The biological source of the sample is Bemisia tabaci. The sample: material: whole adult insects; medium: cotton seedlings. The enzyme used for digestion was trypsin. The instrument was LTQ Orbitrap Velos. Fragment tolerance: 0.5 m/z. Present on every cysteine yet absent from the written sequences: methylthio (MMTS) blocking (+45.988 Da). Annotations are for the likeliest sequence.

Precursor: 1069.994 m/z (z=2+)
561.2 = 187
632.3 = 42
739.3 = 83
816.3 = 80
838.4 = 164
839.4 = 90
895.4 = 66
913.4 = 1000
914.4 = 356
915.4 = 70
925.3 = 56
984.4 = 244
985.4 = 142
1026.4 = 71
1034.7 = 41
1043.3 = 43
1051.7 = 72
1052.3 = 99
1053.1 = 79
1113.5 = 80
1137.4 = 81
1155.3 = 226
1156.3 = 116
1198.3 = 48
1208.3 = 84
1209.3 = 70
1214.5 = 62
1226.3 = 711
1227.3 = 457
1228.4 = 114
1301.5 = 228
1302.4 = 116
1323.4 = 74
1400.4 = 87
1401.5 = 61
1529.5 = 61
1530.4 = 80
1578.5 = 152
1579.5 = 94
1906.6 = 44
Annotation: 913.4 y9+; 1226.3 b12+; 1227.3 b12+ iso1; 914.4 y9+ iso1; 984.4 y10+; 1301.5 y13+; 1155.3 b11+; 561.2 y5+; 838.4 b8+; 1578.5 b16+; 985.4 y10+ iso1; 1302.4 y13+ iso1; 1156.3 b11+ iso1; 1579.5 b16+ iso1; 839.4 b8+ iso1; 1400.4 y14+; 1208.3 b12-H2O+; 739.3 b7+; 1137.4 b11-H2O+; 1113.5 y11+; 816.3 y8+; 1323.4 b13+; 1026.4 b10+; 1209.3 b12-H2O+ iso1; 895.4 y9-H2O+; 1214.5 y12+; 1529.5 y15+; 1401.5 y14+ iso1; 925.3 b9+; 1198.3 a12+; 632.3 y6+
Match: HDAQSAEVSTEAPPSAPTESK, 0.99
Chemical formula: C88H139N25O37; Monoisotopic mass: 2137.9764 Da; Intensity explained: 89%